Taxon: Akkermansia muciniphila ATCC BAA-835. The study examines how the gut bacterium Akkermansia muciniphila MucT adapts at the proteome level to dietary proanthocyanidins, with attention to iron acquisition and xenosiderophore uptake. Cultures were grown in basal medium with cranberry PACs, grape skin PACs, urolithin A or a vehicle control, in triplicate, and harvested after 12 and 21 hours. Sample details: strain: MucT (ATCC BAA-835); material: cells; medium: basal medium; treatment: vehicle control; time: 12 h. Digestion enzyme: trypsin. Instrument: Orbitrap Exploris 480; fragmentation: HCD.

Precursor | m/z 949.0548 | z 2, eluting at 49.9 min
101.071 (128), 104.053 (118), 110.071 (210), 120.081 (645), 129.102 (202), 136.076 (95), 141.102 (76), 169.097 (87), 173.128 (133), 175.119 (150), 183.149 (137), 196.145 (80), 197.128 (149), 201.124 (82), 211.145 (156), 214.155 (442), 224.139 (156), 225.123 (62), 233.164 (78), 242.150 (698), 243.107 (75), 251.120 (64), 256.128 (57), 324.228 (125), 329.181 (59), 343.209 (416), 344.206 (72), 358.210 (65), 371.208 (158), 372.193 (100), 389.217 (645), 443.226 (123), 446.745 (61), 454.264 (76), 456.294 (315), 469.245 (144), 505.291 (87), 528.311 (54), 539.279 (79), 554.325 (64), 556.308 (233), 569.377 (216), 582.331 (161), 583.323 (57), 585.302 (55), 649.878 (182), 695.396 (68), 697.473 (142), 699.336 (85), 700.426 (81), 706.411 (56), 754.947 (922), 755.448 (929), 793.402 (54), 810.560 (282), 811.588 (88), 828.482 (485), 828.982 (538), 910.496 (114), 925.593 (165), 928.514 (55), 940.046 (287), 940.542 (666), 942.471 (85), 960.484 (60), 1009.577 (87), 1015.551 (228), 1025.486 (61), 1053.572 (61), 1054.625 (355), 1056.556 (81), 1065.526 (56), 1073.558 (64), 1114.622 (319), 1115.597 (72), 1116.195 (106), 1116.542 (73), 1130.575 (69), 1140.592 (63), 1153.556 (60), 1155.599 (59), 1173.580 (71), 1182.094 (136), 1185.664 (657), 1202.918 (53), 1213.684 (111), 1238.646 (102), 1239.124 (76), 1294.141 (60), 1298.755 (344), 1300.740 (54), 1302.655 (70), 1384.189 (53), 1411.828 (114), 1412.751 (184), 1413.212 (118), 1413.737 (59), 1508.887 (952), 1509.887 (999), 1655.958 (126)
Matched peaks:
ion	m/z
a1	101.071
immonium M	104.053
immonium F	120.081
int(PA-CO)	141.102
int(PA)	169.097
y1	175.119
int(PL-CO)	183.149
int(PL)	211.145
a2	214.155
b2-H2O	224.139
b2-NH3	225.123
b2	242.150
int(PLL)	324.228
y3	343.209
int(LFP)	358.210
b3-H2O	371.208
b3-NH3	372.193
b3	389.217
y4	456.294
b4-NH3	469.245
y5	569.377
b5-NH3	582.331
y11²⁺	649.878
y6	697.473
int(PLLMED)	699.336
y13²⁺	754.947
y13²⁺ 13C	755.448
y7	810.560
y14²⁺	828.482
y14²⁺ 13C	828.982
y8	925.593
prec-H2O²⁺	940.046
prec-NH3²⁺	940.542
y9	1054.625
y10	1185.664
y11	1298.755
y12	1411.828
y13	1508.887
y13 13C	1509.887
y14	1655.958
Best match: QLFPLLMEDLKILPAR
Match probability: 99%
Close rivals: none close
Modified residues: none
Chemical formula: C89H149N21O22S
Monoisotopic mass: 1896.0907 Da
Share of listed intensity explained: 71%
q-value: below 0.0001
Protein match: ROK family protein (Amuc_1094, B2UR35)
Location: 280-295
Measured neutral mass: 1896.095 Da